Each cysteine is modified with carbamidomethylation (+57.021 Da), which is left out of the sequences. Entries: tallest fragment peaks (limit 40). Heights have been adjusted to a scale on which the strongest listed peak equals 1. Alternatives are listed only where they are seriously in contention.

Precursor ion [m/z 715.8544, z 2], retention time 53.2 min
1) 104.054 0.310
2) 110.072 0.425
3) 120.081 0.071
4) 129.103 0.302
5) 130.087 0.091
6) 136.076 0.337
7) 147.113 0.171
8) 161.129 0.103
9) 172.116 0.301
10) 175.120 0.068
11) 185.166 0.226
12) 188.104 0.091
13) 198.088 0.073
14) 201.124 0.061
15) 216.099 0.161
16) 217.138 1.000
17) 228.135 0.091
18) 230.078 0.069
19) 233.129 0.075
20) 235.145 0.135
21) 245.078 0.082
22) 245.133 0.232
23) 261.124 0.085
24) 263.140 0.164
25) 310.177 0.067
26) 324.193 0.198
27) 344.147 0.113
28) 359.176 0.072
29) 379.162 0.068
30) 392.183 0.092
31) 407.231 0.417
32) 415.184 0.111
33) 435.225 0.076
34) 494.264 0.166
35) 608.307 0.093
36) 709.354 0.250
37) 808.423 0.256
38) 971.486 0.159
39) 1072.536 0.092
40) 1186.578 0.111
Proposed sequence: MLNTYVTNSPYK, confident, 99%
Mods: none | Calculated mass: 1429.6912 Da | Precursor error: +2.2 ppm | Backbone bonds with an ion: 10 of 11 | Organism: Kuenenia stuttgartiensis | Residues whose order the peaks leave open: M1-L2
Fragment annotation:
a2: 217.138
y3: 407.231
immonium Y: 136.076
immonium M: 104.054
y1-H2O: 129.103
y7: 808.423
y6: 709.354
b2: 245.133
y1: 147.113
y4: 494.264
int YV: 263.140
int NT: 216.099
y8: 971.486
int YV-CO: 235.145
y10: 1186.578
y5: 608.307
y9: 1072.536
y1-NH3: 130.087
int LN: 228.135
int NT-CO: 188.104
int PY: 261.124
int PY-CO: 233.129
int NT-H2O: 198.088
b3: 359.176
int NTY: 379.162
y2: 310.177
int VT: 201.124

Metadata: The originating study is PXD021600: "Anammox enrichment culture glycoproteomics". The study's record names Candidatus Kuenenia stuttgartensis and Candidatus Brocadia sapporoensis. Bead-beating lysis, TCA precipitation, reduction/alkylation, trypsin digestion, HLB desalting, optional ZIC glycopeptide enrichment or in-gel digestion; nanoLC C18 on Q Exactive Plus, DDA top10 (MS2 17K or 140K resolution). Sample conditions: material: enrichment culture biomass. Cleaved with trypsin. Fragmentation by HCD.